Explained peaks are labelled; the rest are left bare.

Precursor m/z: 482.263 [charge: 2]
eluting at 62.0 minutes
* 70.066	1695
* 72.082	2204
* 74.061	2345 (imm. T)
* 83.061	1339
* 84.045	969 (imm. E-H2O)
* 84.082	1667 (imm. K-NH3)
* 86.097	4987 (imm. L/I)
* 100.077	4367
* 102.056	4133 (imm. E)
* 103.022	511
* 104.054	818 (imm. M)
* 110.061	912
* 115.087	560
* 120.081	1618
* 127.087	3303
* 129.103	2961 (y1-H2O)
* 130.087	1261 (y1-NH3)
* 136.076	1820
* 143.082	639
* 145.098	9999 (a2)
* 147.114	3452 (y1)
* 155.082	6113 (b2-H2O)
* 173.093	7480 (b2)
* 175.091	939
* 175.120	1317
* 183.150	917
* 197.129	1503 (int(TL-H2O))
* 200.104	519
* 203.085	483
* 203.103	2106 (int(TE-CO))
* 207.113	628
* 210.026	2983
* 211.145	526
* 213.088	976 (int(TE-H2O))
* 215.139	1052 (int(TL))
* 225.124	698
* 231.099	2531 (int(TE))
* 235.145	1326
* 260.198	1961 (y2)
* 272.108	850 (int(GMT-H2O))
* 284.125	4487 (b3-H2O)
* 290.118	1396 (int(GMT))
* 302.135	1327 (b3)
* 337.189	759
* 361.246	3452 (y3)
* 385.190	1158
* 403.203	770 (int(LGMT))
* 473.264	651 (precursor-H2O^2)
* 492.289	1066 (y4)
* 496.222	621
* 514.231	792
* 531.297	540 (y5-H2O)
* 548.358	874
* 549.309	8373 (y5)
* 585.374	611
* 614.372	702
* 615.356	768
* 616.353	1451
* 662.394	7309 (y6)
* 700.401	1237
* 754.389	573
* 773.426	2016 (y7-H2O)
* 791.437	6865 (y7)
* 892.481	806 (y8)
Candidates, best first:
#1 ATELGMTLK (confidence 0.99)
Molecular formula: C41H74N10O14S
Calculated mass: 962.5107 Da
Explained intensity: 71%
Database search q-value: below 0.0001
Measured neutral mass: 962.511 Da
Residues the ladder does not order: none

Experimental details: The peptides result from digestion with trypsin. Run on Q Exactive.